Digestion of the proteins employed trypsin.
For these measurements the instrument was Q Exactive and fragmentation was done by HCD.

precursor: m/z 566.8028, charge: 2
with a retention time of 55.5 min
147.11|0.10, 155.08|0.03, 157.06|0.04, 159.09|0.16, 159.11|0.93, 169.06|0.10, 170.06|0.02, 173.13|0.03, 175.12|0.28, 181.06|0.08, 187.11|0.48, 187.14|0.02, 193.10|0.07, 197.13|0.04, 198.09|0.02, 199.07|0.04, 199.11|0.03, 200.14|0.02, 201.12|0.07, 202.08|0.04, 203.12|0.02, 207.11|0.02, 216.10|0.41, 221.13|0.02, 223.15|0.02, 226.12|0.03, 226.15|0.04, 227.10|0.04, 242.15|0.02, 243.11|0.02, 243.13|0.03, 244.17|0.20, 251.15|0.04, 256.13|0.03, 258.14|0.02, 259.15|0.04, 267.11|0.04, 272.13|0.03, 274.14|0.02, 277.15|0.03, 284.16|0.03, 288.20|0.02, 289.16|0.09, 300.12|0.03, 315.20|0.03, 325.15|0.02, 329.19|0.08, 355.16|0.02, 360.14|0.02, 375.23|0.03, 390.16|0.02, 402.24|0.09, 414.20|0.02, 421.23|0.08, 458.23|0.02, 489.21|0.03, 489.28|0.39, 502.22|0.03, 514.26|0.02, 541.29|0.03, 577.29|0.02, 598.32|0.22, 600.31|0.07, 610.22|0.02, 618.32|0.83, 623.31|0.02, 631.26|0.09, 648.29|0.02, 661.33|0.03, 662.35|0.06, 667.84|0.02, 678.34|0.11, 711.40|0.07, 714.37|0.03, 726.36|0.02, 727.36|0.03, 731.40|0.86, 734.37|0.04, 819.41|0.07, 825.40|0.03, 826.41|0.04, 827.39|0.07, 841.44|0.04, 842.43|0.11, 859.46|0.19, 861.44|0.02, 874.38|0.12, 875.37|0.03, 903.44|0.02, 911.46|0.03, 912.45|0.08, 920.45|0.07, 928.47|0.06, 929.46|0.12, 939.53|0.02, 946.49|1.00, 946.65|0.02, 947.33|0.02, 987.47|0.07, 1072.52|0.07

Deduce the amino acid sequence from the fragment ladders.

The precursor has m/z 566.8028 and charge 2+, which gives a neutral mass of 1131.591 Da.

From a start of water plus a proton (19.018), the y ions read from the C-terminal end:
y1 175.12: +156.10 = R
y2 289.16: +114.04 = N
y3 402.24: +113.08 = L/I
y4 489.28: +87.04 = S
y5 618.32: +129.04 = E
y6 731.40: +113.08 = L/I
y7 859.46: +128.06 = Q
y8 946.49: +87.03 = S
End of the y ladder to MH+: 186.11 = a gap (could be S + V, in either order)

Starting from a proton (1.007), the b series reads from the N-terminus:
b2 187.11: +186.10 = a gap (could be S + V, in either order)
b3 274.14: +87.03 = S

Partial sequence: <gap 186.10>SQLESLNR. L is written for L/I.

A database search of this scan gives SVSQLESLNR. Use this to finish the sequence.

The gap of 186.10 is SV, calculated 186.100.
Calculated mass 1131.588 Da; observed 1131.591 Da.

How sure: 0.99
Annotation: 159.11 a2; 173.13 int(SL-CO); 175.12 y1; 187.11 b2; 198.09 int(SQ-H2O); 201.12 int(SL); 216.10 int(SQ); 242.15 int(QL); 243.13 int(LE); 256.13 b3-H2O; 272.13 y2-NH3; 274.14 b3; 289.16 y2; 402.24 y3; 421.23 y7-H2O^2; 489.28 y4; 600.31 y5-H2O; 618.32 y5; 731.40 y6; 841.44 y7-H2O; 842.43 y7-NH3; 859.46 y7; 929.46 y8-NH3; 946.49 y8